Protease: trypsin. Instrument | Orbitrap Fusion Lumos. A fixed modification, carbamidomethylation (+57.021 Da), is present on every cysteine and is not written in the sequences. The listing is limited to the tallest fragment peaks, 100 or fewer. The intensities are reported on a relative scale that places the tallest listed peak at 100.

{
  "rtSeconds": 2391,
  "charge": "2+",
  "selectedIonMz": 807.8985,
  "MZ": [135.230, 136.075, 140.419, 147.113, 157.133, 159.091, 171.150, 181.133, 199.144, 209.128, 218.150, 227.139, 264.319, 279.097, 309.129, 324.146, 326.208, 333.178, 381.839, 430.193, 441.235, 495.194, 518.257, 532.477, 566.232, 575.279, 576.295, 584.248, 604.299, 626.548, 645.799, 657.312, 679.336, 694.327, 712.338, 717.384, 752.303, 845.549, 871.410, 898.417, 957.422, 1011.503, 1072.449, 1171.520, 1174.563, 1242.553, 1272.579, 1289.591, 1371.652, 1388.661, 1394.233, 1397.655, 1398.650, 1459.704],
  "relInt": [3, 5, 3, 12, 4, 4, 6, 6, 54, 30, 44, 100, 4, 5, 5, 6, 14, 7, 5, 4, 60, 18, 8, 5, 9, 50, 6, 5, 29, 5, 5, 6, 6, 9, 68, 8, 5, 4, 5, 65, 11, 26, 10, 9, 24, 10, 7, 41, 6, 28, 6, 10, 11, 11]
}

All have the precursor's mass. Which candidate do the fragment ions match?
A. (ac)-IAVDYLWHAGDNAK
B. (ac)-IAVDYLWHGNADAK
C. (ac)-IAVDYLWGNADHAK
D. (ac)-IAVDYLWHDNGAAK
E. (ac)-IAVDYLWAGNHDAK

B
b and y ion matches: 16 for A, 18 for B, 15 for C, 16 for D and 16 for E.

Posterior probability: 0.90
Assigned peaks:
| m/z | ion |
|---|---|
| 147.113 | y1 |
| 218.150 | y2 |
| 333.178 | y3 |
| 518.257 | y5 |
| 575.279 | y6 |
| 712.338 | y7 |
| 898.417 | y8 |
| 1011.503 | y9 |
| 1174.563 | y10 |
| 1289.591 | y11 |
| 1388.661 | y12 |
| 1459.704 | y13 |
| 227.139 | b2 |
| 326.208 | b3 |
| 441.235 | b4 |
| 604.299 | b5 |
| 717.384 | b6 |
| 1397.655 | b12 |
| 694.327 | y7-H2O |
| 209.128 | b2-H2O |
| 199.144 | a2 |
| 279.097 | internal-DY |
| 309.129 | internal-HGN |
| 324.146 | internal-WH |
| 136.075 | imm. Y |
| 159.091 | imm. W |
| 1398.650 | b12 13C |